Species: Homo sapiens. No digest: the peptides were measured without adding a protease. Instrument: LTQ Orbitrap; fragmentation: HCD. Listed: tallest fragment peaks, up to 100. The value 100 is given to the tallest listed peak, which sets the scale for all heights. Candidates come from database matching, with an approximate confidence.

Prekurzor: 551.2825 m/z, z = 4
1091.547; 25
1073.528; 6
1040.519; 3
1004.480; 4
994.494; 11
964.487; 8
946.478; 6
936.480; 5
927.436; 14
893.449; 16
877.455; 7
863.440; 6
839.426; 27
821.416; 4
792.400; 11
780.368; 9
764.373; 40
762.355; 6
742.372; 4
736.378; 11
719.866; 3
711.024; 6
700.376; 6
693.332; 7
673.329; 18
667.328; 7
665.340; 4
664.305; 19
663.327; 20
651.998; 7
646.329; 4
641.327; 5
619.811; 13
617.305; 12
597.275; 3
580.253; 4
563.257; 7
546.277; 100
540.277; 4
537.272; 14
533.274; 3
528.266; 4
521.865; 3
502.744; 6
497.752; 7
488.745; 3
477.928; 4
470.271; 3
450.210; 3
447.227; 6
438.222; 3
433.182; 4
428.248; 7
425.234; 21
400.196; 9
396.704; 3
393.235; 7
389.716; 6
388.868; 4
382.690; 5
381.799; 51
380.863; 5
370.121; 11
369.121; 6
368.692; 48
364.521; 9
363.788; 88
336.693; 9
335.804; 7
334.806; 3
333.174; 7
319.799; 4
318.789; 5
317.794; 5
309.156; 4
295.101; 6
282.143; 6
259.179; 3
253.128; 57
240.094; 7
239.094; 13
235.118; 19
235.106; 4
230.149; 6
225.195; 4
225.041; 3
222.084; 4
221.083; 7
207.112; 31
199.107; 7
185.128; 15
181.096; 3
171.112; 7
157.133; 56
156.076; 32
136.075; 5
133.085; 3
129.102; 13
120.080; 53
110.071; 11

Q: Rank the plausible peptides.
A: {"ALERM(ox)FLSFPTTKTYFPH": 0.99}

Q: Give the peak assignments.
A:
* 156.076 = y1
* 253.128 = y2
* 400.196 = y3
* 563.257 = y4
* 664.305 = y5
* 792.400 = y6
* 396.704 = y6^2
* 893.449 = y7
* 447.227 = y7^2
* 994.494 = y8
* 497.752 = y8^2
* 1091.547 = y9
* 546.277 = y9^2
* 364.521 = y9^3
* 619.811 = y10^2
* 663.327 = y11^2
* 719.866 = y12^2
* 673.329 = y16^3
* 711.024 = y17^3
* 185.128 = b2
* 470.271 = b4
* 617.305 = b5
* 309.156 = b5^2
* 764.373 = b6
* 382.690 = b6^2
* 877.455 = b7
* 964.487 = b8
* 235.118 = y2-H2O
* 438.222 = y7-H2O^2
* 488.745 = y8-H2O^2
* 1073.528 = y9-H2O
* 537.272 = y9-H2O^2
* 700.376 = b6-CH4SO
* 946.478 = b8-H2O
* 646.329 = b11-H2O^2
* 157.133 = a2
* 736.378 = a6
* 171.112 = internal PT-CO
* 181.096 = internal PT-H2O
* 199.107 = internal PT
* 207.112 = internal SF-CO
* 230.149 = internal TK
* 235.106 = internal SF
* 428.248 = internal PTTK
* 433.182 = internal ERM(ox)
* 540.277 = internal KTYF
* 580.253 = internal ERM(ox)F
* 110.071 = immonium H
* 120.080 = immonium F
* 136.075 = immonium Y

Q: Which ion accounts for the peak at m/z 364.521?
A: At m/z 364.521: y9^3, corresponding to the last 9 residues (PTTKTYFPH), charge 3+.

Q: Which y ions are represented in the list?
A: y1, y2, y3, y4, y5, y6, y7, y8, y9, y10, y11, y12, y16 and y17.